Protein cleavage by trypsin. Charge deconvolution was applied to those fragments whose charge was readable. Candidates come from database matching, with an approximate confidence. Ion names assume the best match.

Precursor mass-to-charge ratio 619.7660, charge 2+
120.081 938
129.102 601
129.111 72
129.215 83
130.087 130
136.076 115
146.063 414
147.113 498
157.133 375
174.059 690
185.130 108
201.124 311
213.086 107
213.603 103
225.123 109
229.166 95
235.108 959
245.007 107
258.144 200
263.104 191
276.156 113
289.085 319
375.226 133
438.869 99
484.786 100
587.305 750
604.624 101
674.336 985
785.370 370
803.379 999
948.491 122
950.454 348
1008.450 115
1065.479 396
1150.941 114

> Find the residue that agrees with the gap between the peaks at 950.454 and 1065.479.
Spacing 115.025 -> aspartate (D), residue mass 115.027.

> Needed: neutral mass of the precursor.
1237.517 Da, found by subtracting 1.00728 from the m/z and multiplying the difference by 2.

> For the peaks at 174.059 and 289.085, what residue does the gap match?
The gap amounts to 115.026; the matching residue is aspartate (D) at residue mass 115.027.

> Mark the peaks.
147.113 (y1 +K), 276.156 (y2 +E), 375.226 (y3 +V), 587.305 (y5 +PD), 674.336 (y6 +S), 803.379 (y7 +E), 950.454 (y8 +F), 1065.479 (y9 +D), 174.059 (b1 +[Acetyl]-M), 289.085 (b2 +D), 129.102 (y1-18), 130.087 (y1-17), 258.144 (y2-18), 785.370 (y7-18), 146.063 (a1), 213.086 (PD internal), 235.108 (DF-28 internal), 263.104 (DF internal), 120.081 (imm. F)

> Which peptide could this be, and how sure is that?
  [Acetyl]-MDFESPDVEK - 99%

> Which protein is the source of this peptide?
SFRICE_000342 (SFRICE_000342, A0A2H1WMV3, Spodoptera frugiperda), residues 1 to 10 (other genes whose proteins hold it: 2).

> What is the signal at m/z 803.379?
The ion y7 gives the peak at m/z 803.379; it corresponds to the last 7 residues (ESPDVEK), charge 1+.